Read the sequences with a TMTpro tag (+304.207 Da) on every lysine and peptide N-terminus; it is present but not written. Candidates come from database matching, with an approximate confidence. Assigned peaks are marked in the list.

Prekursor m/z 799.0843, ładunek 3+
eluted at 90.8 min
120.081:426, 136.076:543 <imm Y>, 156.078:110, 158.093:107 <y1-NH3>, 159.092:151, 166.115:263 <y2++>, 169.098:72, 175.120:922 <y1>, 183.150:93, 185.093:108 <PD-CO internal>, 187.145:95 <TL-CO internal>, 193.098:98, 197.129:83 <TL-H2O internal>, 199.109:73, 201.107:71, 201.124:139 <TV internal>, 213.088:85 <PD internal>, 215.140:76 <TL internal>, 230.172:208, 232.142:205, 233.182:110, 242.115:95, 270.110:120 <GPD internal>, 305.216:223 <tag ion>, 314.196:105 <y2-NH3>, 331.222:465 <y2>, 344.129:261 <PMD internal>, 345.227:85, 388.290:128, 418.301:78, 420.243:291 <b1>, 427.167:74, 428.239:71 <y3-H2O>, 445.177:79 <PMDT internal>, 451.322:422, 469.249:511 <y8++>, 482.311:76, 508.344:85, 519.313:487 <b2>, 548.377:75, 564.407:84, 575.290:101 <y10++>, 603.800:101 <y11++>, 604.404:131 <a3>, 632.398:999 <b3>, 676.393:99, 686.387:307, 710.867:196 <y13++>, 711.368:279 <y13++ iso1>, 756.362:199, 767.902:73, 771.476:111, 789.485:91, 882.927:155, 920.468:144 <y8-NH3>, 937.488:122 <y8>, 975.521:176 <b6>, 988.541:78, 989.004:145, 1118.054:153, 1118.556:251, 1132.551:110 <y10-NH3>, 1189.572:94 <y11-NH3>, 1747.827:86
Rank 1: DVIPMDTLGPDGYATVDRR (0.99)
Mods: only the fixed ones
Molecular formula: C97[13C]7H168N26[15N]2O34S
Calculated monoisotopic mass: 2394.2174 Da
Precursor error: +5.7 ppm
Bond coverage: 9 of 18
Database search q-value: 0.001
Protein match: Splicing regulator ARVCF (Arvcf, P98203)
Residues: 889-907

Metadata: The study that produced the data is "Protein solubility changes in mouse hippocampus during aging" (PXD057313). The sample was obtained from Mus musculus. Sample conditions: run type: fraction series; material: hippocampus; fraction: 34. The peptides come from proteins digested with trypsin. Precursors were fragmented using HCD; instrument: Orbitrap Exploris 480.